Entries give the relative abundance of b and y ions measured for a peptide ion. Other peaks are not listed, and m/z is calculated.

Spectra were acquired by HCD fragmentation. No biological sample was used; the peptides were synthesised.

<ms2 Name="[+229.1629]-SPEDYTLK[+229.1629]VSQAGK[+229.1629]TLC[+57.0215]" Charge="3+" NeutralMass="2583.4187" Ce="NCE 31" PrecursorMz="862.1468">
<mz>179.048 292.133 317.202 543.298 658.325 696.892 746.427 750.438 775.460 789.943 807.460 821.388 832.003 853.972 878.497 882.526 889.490 922.436 964.058 1006.555 1021.571 1035.520 1093.587 1134.619 1192.656</mz>
<intensity>11 3 84 10 87 66 62 8 23 33 30 5 11 38 26 15 36 7 100 7 13 8 30 72 15</intensity>
<ion>"y1" "y2" "b1" "b3" "b4" "b8²⁺" "b9²⁺" "y4" "y10²⁺" "b10²⁺" "y5" "b5" "y11²⁺" "b11²⁺" "y6" "y12²⁺" "b12²⁺" "b6" "y13²⁺" "y7" "y14²⁺" "b7" "y8" "y16²⁺" "y9"</ion>
</ms2>

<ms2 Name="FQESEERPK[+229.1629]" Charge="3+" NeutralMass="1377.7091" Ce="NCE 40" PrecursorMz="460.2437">
<mz>237.168 276.134 315.218 376.276 379.740 444.261 473.328 487.777 502.228 552.298 616.328</mz>
<intensity>7 16 25 15 49 10 59 58 2 100 30</intensity>
<ion>"y2²⁺" "b2" "y3²⁺" "y1" "y4²⁺" "y5²⁺" "y2" "y6²⁺" "b8²⁺" "y7²⁺" "y8²⁺"</ion>
</ms2>

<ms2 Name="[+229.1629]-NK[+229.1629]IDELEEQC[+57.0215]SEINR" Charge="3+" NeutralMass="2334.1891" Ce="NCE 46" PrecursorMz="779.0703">
<mz>175.119 289.162 344.213 351.239 402.246 407.781 465.295 529.816 531.289 586.358 618.321 650.879 701.471 715.401 761.328 778.351 906.410 929.582 1035.452 1058.625 1164.495 1277.579 1300.751 1406.622</mz>
<intensity>53 15 33 17 23 9 100 49 8 24 13 29 7 17 3 10 11 13 8 7 5 4 2 5</intensity>
<ion>"y1" "y2" "b1" "b2²⁺" "y3" "b3²⁺" "b4²⁺" "b5²⁺" "y4" "b6²⁺" "y5" "b7²⁺" "b2" "b8²⁺" "y12²⁺" "y6" "y7" "b4" "y8" "b5" "y9" "y10" "b7" "y11"</ion>
</ms2>

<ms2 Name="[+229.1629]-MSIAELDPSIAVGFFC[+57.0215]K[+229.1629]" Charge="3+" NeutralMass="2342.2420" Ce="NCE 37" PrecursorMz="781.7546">
<mz>376.276 448.243 536.306 561.327 632.364 683.375 761.406 830.443 874.491 887.465 986.533 989.518 1057.570 1173.602</mz>
<intensity>56 5 39 17 23 45 46 19 25 57 18 100 21 14</intensity>
<ion>"y1" "b2" "y2" "b3" "b4" "y3" "b5" "y4" "b6" "y5" "y6" "b7" "y7" "b9"</ion>
</ms2>

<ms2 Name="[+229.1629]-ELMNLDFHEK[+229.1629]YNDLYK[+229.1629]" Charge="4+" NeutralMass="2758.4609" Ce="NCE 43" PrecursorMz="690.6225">
<mz>359.213 376.276 384.229 472.297 539.339 556.643 572.645 603.337 615.313 626.999 652.423 665.013 679.834 701.411 703.356 717.380 765.932 767.450 830.464 834.461 881.493 907.996 945.491 965.509 1044.556 1054.530 1092.560</mz>
<intensity>78 96 1 100 71 4 4 67 6 1 39 2 5 16 6 75 18 17 11 10 10 2 76 2 7 2 14</intensity>
<ion>"b1" "y1" "y4²⁺" "b2" "y2" "y9³⁺" "b10³⁺" "b3" "b8²⁺" "b11³⁺" "y3" "b12³⁺" "b9²⁺" "y7²⁺" "b13³⁺" "b4" "y8²⁺" "y4" "b5" "y9²⁺" "y5" "y10²⁺" "b6" "y11²⁺" "y6" "b13²⁺" "b7"</ion>
</ms2>

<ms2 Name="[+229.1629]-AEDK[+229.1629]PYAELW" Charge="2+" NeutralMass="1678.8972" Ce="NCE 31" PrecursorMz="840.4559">
<mz>205.097 301.207 318.181 430.250 545.277 581.829 617.348 681.869 738.411 778.377 902.535 1135.635 1162.651 1233.688 1362.731 1379.704 1475.815</mz>
<intensity>4 4 2 5 31 13 22 100 52 4 7 21 2 3 6 3 1</intensity>
<ion>"y1" "b1" "y2" "b2" "b3" "b6²⁺" "b7²⁺" "b8²⁺" "b9²⁺" "y6" "b4" "y7" "b6" "b7" "b8" "y9" "b9"</ion>
</ms2>

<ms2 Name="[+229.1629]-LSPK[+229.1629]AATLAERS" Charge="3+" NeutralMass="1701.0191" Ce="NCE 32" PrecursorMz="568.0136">
<mz>106.050 262.151 343.254 430.286 442.802 462.231 478.321 513.839 564.363 575.315 588.351 620.905 636.877 656.424 676.362 680.393 720.945 747.400 818.437</mz>
<intensity>2 30 25 20 10 2 15 22 67 8 2 65 70 67 12 100 85 10 10</intensity>
<ion>"y1" "y2" "b1" "b2" "b4²⁺" "y4" "b5²⁺" "b6²⁺" "b7²⁺" "y5" "y9²⁺" "b8²⁺" "y10²⁺" "b9²⁺" "y6" "y11²⁺" "b10²⁺" "y7" "y8"</ion>
</ms2>

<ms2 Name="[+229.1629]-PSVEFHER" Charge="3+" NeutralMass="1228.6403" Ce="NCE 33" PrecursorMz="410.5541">
<mz>175.119 221.114 294.648 304.162 359.169 408.704 414.255 441.220 463.750 513.323 588.289 642.366 717.331 789.434 816.400 903.432</mz>
<intensity>36 53 31 40 3 1 100 71 2 63 55 61 27 9 2 5</intensity>
<ion>"y1" "y3²⁺" "y4²⁺" "y2" "y5²⁺" "y6²⁺" "b2" "y3" "b6²⁺" "b3" "y4" "b4" "y5" "b5" "y6" "y7"</ion>
</ms2>

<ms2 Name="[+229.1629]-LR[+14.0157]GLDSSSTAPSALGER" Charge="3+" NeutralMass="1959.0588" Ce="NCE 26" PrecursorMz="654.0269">
<mz>175.119 257.189 342.242 361.183 365.198 399.755 443.271 474.267 486.787 530.303 545.304 580.827 616.346 632.336 664.872 708.388 729.389 743.907 800.426 893.481 901.474 972.568 988.506 1059.600 1160.647 1162.570 1231.684</mz>
<intensity>11 2 1 3 38 100 6 3 7 12 4 33 79 10 2 3 54 5 9 5 4 1 2 1 1 14 4</intensity>
<ion>"y1" "b2²⁺" "b4²⁺" "y3" "y7²⁺" "b5²⁺" "b6²⁺" "y4" "b7²⁺" "b8²⁺" "y5" "b9²⁺" "b10²⁺" "y6" "b11²⁺" "b12²⁺" "y7" "b13²⁺" "y8" "b16²⁺" "y9" "b7" "y10" "b8" "b9" "y12" "b10"</ion>
</ms2>

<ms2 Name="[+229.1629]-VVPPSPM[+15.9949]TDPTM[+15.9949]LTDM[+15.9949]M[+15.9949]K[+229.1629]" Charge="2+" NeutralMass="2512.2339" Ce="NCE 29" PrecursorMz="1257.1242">
<mz>329.239 376.276 428.307 523.311 525.360 670.347 709.445 785.373 886.421 902.906 999.505 1043.474 1054.580 1093.009 1169.607 1344.641 1459.668 1804.804 1843.902</mz>
<intensity>35 4 100 1 4 7 12 2 2 1 1 25 1 2 15 12 1 1 1</intensity>
<ion>"b1" "y1" "b2" "y2" "b3" "y3" "b5" "y4" "y5" "y13²⁺" "y6" "y16²⁺" "b8" "y17²⁺" "b9" "y9" "y10" "y13" "b15"</ion>
</ms2>

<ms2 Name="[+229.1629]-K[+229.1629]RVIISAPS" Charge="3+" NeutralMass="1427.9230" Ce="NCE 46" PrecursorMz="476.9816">
<mz>203.103 274.140 294.218 372.268 421.802 478.344 534.887 578.403 587.428 743.529 842.598 955.682 1155.798</mz>
<intensity>100 1 4 43 24 42 24 25 6 1 2 11 1</intensity>
<ion>"y2" "y3" "b1²⁺" "b2²⁺" "b3²⁺" "b4²⁺" "b5²⁺" "b6²⁺" "b1" "b2" "b3" "b4" "b6"</ion>
</ms2>

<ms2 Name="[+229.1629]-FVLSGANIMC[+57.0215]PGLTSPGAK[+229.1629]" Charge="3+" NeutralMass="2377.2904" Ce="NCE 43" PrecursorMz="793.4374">
<mz>301.197 376.276 377.239 447.313 476.307 504.334 589.391 601.387 676.423 688.419 733.445 789.467 804.482 902.551 918.525 959.572 1031.609 1056.625 1162.649</mz>
<intensity>8 31 27 10 37 24 32 100 18 26 35 23 38 4 87 3 16 10 8</intensity>
<ion>"y4²⁺" "y1" "b1" "y2" "b2" "y3" "b3" "y4" "b4" "y5" "b5" "y6" "b6" "y7" "b7" "y8" "b8" "y9" "b9"</ion>
</ms2>

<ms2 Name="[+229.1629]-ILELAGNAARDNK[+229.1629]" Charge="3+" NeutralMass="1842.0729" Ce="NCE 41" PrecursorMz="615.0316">
<mz>343.254 376.276 381.227 416.746 452.264 456.338 490.319 509.286 537.796 573.315 585.381 605.346 619.875 629.857 677.388 694.378 698.465 734.409 750.920 769.502 826.524 832.484 940.567 1011.604 1017.564 1074.585 1082.641 1145.622 1258.707 1387.749</mz>
<intensity>100 32 3 6 8 38 65 3 6 8 85 40 4 24 9 15 41 2 26 17 18 2 8 4 2 8 3 7 3 3</intensity>
<ion>"b1" "y1" "y4²⁺" "y5²⁺" "y6²⁺" "b2" "y2" "y7²⁺" "y8²⁺" "y9²⁺" "b3" "y3" "b10²⁺" "y10²⁺" "b11²⁺" "y11²⁺" "b4" "b12²⁺" "y12²⁺" "b5" "b6" "y5" "b7" "b8" "y7" "y8" "b9" "y9" "y10" "y11"</ion>
</ms2>

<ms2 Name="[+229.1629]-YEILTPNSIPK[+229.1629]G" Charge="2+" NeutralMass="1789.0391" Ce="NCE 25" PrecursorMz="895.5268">
<mz>393.234 522.276 530.350 635.360 643.434 748.444 844.509 849.492 858.011 941.562 1042.609 1060.588 1147.620 1155.693 1260.704 1268.778 1397.820</mz>
<intensity>8 21 100 25 5 44 4 87 38 77 23 2 9 17 35 10 6</intensity>
<ion>"b1" "b2" "y3" "b3" "y4" "b4" "y6" "b5" "b11²⁺" "y7" "y8" "b7" "b8" "y9" "b9" "y10" "y11"</ion>
</ms2>